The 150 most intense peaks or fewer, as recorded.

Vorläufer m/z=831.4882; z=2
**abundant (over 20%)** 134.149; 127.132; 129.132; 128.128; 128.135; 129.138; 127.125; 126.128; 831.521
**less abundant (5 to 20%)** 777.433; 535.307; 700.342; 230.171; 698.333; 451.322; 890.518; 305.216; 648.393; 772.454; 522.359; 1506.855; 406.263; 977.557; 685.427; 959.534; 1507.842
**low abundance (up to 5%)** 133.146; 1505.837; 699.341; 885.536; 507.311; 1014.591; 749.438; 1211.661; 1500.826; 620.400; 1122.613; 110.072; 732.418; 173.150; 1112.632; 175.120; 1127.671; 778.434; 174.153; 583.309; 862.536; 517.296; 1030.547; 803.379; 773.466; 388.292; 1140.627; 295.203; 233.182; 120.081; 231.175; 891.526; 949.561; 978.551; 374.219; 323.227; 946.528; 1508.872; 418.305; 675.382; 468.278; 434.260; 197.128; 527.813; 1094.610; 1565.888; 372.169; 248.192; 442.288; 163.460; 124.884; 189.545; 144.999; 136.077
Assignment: [+304.2071]-TEIELSYAK[+304.2071] (0.99)
Modified residues: a TMTpro tag on the N-terminus and a TMTpro tag on K9
Molecular formula: C63[13C]14H126N12[15N]4O23
Monoisotopic mass: 1660.9533 Da
Species: Mus musculus
Peaks accounted for:
451.322 y1
522.359 y2
685.427 y3
772.454 y4
885.536 y5
1014.591 y6
1127.671 y7
406.263 b1
535.307 b2
648.393 b3
777.433 b4
890.518 b5
977.557 b6
1140.627 b7
1211.661 b8
434.260 y5-H2O 2+
517.296 b2-H2O
959.534 b6-H2O
1122.613 b7-H2O
507.311 a2
620.400 a3
749.438 a4
949.561 a6
136.077 immonium Y
305.216 whole tag
126.128 reporter
127.125 reporter
127.132 reporter
128.128 reporter
128.135 reporter
129.132 reporter
129.138 reporter
133.146 reporter
134.149 reporter
778.434 b4 isotope
891.526 b5 isotope
978.551 b6 isotope

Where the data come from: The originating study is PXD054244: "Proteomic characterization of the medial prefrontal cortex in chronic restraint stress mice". Sample species: Mus musculus. Sample conditions: material: medial prefrontal cortex. Proteolytic enzyme: trypsin. Mass spectrometer: Orbitrap Fusion Lumos.